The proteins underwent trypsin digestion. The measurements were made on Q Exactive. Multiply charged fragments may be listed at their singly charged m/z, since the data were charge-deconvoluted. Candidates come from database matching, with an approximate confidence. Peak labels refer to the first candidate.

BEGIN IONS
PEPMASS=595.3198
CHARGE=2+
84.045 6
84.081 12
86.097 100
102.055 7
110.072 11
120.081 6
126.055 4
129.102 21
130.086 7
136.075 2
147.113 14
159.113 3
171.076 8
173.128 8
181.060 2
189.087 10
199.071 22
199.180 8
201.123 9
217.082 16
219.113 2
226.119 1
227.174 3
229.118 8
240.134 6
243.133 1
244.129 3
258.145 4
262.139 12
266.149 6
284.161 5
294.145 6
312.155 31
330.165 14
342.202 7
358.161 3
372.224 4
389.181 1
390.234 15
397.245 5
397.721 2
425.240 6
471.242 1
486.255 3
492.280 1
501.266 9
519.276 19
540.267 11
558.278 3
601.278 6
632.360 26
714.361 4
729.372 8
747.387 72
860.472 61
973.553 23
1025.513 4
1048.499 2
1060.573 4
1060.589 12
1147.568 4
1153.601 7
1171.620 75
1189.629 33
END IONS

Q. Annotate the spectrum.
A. 84.045 [imm E-H2O]; 84.081 [imm K-NH3]; 86.097 [imm L/I]; 102.055 [a1]; 129.102 [y1-H2O]; 130.086 [y1-NH3]; 147.113 [y1]; 173.128 [int SL-CO]; 189.087 [a2]; 199.071 [b2-H2O]; 199.180 [int LL-CO]; 201.123 [int SL]; 217.082 [b2]; 227.174 [int LL]; 240.134 [int EK-H2O]; 243.133 [int LE]; 244.129 [y2-H2O]; 258.145 [int EK]; 262.139 [y2]; 312.155 [b3-H2O]; 330.165 [b3]; 425.240 [b4-H2O]; 486.255 [int EEKV]; 729.372 [y6-H2O]; 747.387 [y6]; 860.472 [y7]; 973.553 [y8]; 1025.513 [b9-H2O]; 1060.589 [y9]; 1189.629 [prec]

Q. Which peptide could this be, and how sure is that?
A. ESLLEEKVDK
Confidence: 90%
Other contenders: ESLLEEVKDK [5%]
These differ by one swap of neighbours.

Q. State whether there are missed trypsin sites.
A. No cut occurred after K7, so the count is 1.

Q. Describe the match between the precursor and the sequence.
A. The m/z should be 595.3192 in theory, so the error is +1.1 ppm.